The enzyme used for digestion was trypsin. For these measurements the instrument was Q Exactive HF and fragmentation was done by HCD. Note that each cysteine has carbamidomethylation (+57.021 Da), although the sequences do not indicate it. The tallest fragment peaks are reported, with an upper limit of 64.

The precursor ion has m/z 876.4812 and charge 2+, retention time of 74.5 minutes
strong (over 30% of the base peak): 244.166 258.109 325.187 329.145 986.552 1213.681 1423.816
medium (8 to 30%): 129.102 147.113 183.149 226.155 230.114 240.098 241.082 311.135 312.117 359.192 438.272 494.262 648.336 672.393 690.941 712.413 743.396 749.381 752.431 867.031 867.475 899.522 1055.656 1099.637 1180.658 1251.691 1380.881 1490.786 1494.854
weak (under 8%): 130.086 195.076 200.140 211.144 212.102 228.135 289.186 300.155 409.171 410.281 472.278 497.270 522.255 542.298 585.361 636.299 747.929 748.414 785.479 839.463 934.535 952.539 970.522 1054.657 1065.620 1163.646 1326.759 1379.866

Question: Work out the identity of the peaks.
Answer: 147.113 (y1), 244.166 (y2), 359.192 (y3), 472.278 (y4), 585.361 (y5), 672.393 (y6), 785.479 (y7), 899.522 (y8), 986.552 (y9), 1099.637 (y10), 1213.681 (y11), 1326.759 (y12), 1423.816 (y13), 712.413 (y13^2), 1494.854 (y14), 747.929 (y14^2), 258.109 (b2), 329.145 (b3), 129.102 (y1-18), 130.086 (y1-17), 226.155 (y2-18), 240.098 (b2-18), 241.082 (b2-17), 311.135 (b3-18), 312.117 (b3-17), 409.171 (b4-17), 522.255 (b5-17), 636.299 (b6-17), 749.381 (b7-17), 1490.786 (b14-18), 230.114 (a2), 867.475 (p-18^2), 183.149 (PI-28 internal), 200.140 (IN-28 internal), 211.144 (PI internal), 228.135 (IN internal), 325.187 (PIN internal), 438.272 (PINI internal)

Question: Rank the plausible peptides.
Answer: QEAPINISNLSLIDPK
Probability: 0.99
Close rivals: none

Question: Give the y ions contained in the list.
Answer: y1, y2, y3, y4, y5, y6, y7, y8, y9, y10, y11, y12, y13 and y14.

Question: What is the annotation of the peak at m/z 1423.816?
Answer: Assignment for m/z 1423.816: y13, i.e. the last 13 residues (PINISNLSLIDPK), charge 1+.

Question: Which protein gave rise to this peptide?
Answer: Large ribosomal subunit protein uL24 (rplX, D8E050), residues 62 to 77.